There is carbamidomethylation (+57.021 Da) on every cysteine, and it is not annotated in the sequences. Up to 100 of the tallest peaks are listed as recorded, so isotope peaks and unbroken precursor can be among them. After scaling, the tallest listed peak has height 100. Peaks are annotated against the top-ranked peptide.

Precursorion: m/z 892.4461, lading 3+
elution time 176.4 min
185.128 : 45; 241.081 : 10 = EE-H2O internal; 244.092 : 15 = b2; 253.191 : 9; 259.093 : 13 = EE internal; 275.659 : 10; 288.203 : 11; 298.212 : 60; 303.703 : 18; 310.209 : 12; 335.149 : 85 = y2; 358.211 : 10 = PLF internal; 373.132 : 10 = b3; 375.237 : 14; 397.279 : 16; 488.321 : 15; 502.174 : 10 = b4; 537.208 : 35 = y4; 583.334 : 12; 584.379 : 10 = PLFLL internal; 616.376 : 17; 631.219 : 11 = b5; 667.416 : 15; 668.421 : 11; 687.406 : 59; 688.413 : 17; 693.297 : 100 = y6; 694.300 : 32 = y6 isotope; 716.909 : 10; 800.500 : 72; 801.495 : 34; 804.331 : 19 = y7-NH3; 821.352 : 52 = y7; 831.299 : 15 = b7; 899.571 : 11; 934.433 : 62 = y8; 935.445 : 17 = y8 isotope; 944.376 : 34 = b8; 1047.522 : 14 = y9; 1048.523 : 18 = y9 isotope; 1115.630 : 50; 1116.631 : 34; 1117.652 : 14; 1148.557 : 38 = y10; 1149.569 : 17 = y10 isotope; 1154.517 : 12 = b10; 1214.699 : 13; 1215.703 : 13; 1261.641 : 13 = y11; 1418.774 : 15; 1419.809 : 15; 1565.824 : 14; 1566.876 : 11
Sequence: NEEEEAELPLFLLTLIQGVSDCR (99%)
PTMs: only the fixed ones | Chemical formula: C116H187N29O41S | Monoisotopic mass: 2674.3160 Da | Explained intensity: 50% | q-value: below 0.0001 | Protein match: Transcription antitermination protein NusB (nusB, Q8DSE9) | Species: Streptococcus mutans | Observed mass: 2674.316 Da | Order not shown by the fragments: N1-E2, A6-E7, P9-L10, F11-L12, G18-V19, S20-D21, C22-R23
Probable co-eluting peptide: AIIVADPGMLQFGFVDTVLAQLSLR/3 at m/z 892.16, with b2 (185.128), y2 (288.203), b3 (298.212), b4 (397.279), y4 (488.321), y5 (616.376), y7 (800.500), y8 (899.571), y11 (1214.699)

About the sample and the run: The sample was prepared from Streptococcus mutans serotype C. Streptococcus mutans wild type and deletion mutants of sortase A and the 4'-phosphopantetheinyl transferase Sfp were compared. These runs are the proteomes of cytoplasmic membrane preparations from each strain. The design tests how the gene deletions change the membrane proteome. Conditions of this sample: material: cytoplasmic membrane; medium: Terleckyj defined medium; genotype: sfp deletion. Proteins were cut into peptides with trypsin. The instrument in this experiment was Q Exactive HF.